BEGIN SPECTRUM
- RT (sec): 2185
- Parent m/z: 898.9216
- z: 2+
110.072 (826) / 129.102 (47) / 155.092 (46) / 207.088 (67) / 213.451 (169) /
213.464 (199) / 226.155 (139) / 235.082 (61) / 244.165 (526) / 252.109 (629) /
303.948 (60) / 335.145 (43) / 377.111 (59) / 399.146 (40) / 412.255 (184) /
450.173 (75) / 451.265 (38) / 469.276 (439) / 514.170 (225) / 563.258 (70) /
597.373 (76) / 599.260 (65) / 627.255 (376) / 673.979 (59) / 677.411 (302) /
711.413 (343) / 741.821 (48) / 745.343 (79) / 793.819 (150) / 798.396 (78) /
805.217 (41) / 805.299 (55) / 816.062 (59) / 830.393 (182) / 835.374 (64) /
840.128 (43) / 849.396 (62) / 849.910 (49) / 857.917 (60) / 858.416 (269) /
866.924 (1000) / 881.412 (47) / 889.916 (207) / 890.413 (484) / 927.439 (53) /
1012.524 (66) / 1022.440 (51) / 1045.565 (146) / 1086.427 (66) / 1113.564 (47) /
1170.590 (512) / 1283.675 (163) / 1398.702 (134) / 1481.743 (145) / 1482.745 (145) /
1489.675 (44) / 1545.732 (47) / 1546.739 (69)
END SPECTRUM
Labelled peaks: 244.165 is y2; 412.255 is y4; 469.276 is y5; 597.373 is y6; 711.413 is y7; 1012.524 is y9; 1113.564 is y10; 1170.590 is y11; 1283.675 is y12; 1398.702 is y13; 1545.732 is y14; 830.393 is y15++; 252.109 is b2; 399.146 is b3; 514.170 is b4; 627.255 is b5; 1086.427 is b9; 741.821 is b13++; 129.102 is y1-H2O; 226.155 is y2-H2O; 1481.743 is y14-CH4SO; 798.396 is y15-CH4SO++; 235.082 is b2-NH3; 335.145 is b3-CH4SO; 450.173 is b4-CH4SO; 563.258 is b5-CH4SO; 1489.675 is b14-CH4SO; 599.260 is a5; 866.924 is parent-CH4SO++; 889.916 is parent-H2O++; 890.413 is parent-NH3++; 377.111 is internal NM(ox)D; 110.072 is Imm-H; 1482.745 is y14-CH4SO isotope; 1546.739 is y14 isotope
Best hit: HNM(ox)DIGTWDNKGPAPK (99%)
PTMs: oxidation on M3
Chemical formula: C77H117N23O25S
Mass error: -1.4 ppm
Explained intensity: 78%
Cleavages seen: 13 of 15
Neutral mass: 1795.829 Da

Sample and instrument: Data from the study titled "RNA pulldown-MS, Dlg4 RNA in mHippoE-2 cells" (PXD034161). The specimen is from Mus musculus. The sample: strain: mHippoE-2; material: hippocampal cell line lysate; extract: RNA pulldown, streptavidin-agarose, biotin elution. Proteolysis was carried out with trypsin. Instrument for these spectra: Q Exactive HF.